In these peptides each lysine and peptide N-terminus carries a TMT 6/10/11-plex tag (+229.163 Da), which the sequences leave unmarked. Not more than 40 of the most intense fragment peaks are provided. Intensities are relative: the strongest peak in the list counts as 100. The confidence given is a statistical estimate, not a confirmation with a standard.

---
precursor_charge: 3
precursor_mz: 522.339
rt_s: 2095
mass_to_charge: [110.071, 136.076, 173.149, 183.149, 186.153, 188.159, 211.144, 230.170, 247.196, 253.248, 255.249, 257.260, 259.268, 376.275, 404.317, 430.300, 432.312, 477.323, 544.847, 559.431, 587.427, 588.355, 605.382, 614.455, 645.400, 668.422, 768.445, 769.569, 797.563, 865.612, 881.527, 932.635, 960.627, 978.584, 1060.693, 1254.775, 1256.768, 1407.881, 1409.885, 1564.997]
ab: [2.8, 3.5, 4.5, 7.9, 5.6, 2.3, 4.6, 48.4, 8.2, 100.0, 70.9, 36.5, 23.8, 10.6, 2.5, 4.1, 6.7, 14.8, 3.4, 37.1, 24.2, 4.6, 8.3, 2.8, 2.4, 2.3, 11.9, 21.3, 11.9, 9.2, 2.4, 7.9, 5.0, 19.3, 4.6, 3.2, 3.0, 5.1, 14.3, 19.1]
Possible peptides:
  KPIYQTK (confident)
Modified residues: only the fixed ones; Theoretical neutral mass: 1563.9957 Da; Explained intensity: 44%; Bond coverage: 6 of 6; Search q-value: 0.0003; Residues the ladder does not order: none
Fragment ions:
136.08 → imm(Y)
230.17 → cleaved tag
376.28 → y(1)
477.32 → y(2)
544.85 → b(5)(2+)
559.43 → a(1)
587.43 → b(1)
588.36 → y(3)-NH3
605.38 → y(3)
768.45 → y(4)
769.57 → a(3)
797.56 → b(3)
881.53 → y(5)
932.64 → a(4)
960.63 → b(4)
978.58 → y(6)
1565.00 → parent

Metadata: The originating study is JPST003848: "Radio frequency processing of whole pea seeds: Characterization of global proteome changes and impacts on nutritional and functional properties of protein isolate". Organism of origin: Lathyrus oleraceus subsp. oleraceus. Sample details: material: seed protein isolate. Proteolytic enzyme: trypsin. The data come from Q Exactive.